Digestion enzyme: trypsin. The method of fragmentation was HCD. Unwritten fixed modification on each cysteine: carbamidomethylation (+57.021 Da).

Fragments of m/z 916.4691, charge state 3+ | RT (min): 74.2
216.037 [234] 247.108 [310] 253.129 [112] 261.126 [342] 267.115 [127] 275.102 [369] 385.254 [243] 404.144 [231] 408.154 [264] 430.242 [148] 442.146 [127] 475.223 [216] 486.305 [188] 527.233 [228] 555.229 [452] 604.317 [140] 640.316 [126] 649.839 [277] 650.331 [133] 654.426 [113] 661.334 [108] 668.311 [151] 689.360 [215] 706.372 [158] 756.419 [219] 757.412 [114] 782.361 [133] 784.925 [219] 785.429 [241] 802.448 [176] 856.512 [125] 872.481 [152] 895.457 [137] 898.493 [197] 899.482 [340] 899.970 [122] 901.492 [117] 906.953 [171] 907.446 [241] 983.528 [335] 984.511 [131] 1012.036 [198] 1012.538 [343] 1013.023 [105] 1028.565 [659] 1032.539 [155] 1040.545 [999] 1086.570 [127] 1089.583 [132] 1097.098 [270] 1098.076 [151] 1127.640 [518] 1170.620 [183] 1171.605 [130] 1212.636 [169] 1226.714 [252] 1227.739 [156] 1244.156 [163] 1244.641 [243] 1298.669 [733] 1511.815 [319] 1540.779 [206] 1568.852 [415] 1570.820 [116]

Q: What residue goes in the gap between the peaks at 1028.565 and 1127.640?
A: For a gap of 99.075, the match is valine (V), with residue mass 99.068.

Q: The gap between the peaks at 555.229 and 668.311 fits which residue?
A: Spacing 113.082 -> leucine or isoleucine (L/I), residue mass 113.084.

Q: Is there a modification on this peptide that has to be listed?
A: Yes, it has oxidation on M2 and oxidation on M3.

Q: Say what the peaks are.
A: 261.13 b2, 385.25 y3, 442.15 int(M(+15.99)M(+15.99)F), 486.31 y4, 527.23 a4, 555.23 b4, 604.32 b5-CH4SO, 640.32 a5, 661.33 b6-CH4SO, 668.31 b5, 756.42 y14++, 782.36 b7, 784.93 y15++, 785.43 y15++ 13C, 856.51 y7, 899.48 y17++, 983.53 y19++, 1012.04 y20++, 1012.54 y20++ 13C, 1028.57 y9, 1040.55 y21++, 1097.10 y22++, 1127.64 y10, 1170.62 y23++, 1226.71 y11, 1244.16 y24++, 1511.82 y14, 1568.85 y15

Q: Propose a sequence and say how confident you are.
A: IM(+15.99)M(+15.99)FIGGPATQGPGMVVGDELKTPIR
Est. probability: 99%